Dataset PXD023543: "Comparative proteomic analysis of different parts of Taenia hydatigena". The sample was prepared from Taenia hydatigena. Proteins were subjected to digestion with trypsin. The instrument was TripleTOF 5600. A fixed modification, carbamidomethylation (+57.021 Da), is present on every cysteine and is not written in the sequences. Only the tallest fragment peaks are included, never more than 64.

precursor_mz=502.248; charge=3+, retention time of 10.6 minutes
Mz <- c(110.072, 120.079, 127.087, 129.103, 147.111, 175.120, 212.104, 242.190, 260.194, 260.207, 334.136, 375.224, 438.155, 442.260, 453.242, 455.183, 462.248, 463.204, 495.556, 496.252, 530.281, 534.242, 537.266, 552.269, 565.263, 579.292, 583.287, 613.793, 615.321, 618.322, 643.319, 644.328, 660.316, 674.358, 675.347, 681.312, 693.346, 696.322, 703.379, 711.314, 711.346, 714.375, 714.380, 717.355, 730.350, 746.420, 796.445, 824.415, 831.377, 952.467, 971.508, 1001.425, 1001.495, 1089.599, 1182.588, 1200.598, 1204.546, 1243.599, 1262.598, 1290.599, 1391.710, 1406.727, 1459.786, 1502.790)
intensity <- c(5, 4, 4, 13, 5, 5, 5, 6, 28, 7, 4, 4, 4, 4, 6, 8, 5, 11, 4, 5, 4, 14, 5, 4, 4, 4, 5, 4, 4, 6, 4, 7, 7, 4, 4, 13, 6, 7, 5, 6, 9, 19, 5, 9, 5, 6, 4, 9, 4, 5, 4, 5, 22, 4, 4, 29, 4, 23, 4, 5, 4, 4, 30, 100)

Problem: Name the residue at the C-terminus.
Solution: Residue: arginine (R).

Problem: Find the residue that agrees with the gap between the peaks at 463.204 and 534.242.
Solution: Here the gap is 71.038, a match for alanine (A) with its residue mass of 71.037.

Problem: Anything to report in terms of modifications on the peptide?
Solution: No modifications to list.

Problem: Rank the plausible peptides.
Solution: ITGGHSSAIFACQR - 0.99

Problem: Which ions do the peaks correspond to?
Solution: 534.242 = y4 | 681.312 = y5 | 463.204 = y3 | 824.415 = b9 | 711.346 = b8 | 696.322 = y13(2+) | 952.467 = y8 | 1290.599 = y12 | 496.252 = precursor-H2O(3+) | 110.072 = imm. H | 175.120 = y1 | 120.079 = imm. F | 971.508 = b10

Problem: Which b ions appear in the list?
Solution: b8, b9 and b10.

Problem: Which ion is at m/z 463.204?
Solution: m/z 463.204 = y3; the last 3 residues (CQR), charge 1+.